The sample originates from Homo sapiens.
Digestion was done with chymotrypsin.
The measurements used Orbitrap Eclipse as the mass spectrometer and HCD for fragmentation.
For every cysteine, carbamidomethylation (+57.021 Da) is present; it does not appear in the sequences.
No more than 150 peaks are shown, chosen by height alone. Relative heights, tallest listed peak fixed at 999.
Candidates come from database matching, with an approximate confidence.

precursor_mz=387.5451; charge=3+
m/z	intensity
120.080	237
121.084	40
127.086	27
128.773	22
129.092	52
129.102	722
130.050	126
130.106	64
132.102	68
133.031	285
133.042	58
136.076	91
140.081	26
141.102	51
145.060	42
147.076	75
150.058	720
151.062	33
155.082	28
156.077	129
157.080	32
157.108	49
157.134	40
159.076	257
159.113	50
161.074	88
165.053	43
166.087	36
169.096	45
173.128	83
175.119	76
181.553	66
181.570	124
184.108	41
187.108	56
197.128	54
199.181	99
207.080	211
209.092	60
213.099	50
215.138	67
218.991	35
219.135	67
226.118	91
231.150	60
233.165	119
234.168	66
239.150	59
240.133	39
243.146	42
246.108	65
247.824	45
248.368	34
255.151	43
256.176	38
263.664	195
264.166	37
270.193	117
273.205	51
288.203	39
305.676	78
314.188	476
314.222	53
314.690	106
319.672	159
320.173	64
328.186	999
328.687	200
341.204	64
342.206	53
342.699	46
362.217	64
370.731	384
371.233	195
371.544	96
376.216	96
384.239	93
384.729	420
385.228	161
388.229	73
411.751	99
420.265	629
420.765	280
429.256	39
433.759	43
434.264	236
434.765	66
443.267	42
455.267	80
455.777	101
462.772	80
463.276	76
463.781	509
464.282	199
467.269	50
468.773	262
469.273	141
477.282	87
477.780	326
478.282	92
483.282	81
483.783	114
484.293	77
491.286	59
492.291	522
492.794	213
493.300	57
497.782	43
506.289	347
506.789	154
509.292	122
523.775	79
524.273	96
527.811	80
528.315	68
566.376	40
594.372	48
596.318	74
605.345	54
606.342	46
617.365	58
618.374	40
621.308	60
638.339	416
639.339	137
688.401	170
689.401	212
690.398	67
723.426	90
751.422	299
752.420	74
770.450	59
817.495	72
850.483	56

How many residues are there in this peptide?
The peptide has 10 residues.

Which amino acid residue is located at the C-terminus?
Methionine, written M.

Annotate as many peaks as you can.
y1+ +M = 150.058; y2+ +G = 207.080; b2+ +RV = 256.176; b4++ +NR = 263.664; b5++ +E = 328.186; b6++ +I = 384.729; b7++ +V = 434.264; b8++ +S = 477.780; b9++ +G = 506.289; b2-NH3+ = 239.150; b2-NH3++ = 120.080; b4-NH3+ = 509.292; b4-NH3++ = 255.151; b5-NH3+ = 638.339; b5-NH3++ = 319.672; b6-NH3+ = 751.422; b6-NH3++ = 376.216; b7-NH3+ = 850.483; b8-H2O++ = 468.773; b9-NH3++ = 497.782; int(EIV) = 342.206; y1+ isotope = 151.062; b4++ isotope = 264.166; b5-NH3++ isotope = 320.173; b5++ isotope = 328.687; b6++ isotope = 385.228; b7++ isotope = 434.765; b8-H2O++ isotope = 469.273; b8++ isotope = 478.282; b9++ isotope = 506.789; b5-NH3+ isotope = 639.339; b6-NH3+ isotope = 752.420

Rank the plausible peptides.
RVNREIVSGM - very strong

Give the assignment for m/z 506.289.
The ion b9++ gives the peak at m/z 506.289; it corresponds to the first 9 residues (RVNREIVSG), charge 2+.

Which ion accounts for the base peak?
Ion b5++ is the peak at m/z 328.186: the first 5 residues (RVNRE), charge 2+.

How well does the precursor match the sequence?
m/z calculated: 387.5450. Resulting error: +0.3 ppm.

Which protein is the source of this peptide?
Rho GDP-dissociation inhibitor 1 (ARHGDIA, P52565), residues 117 to 126.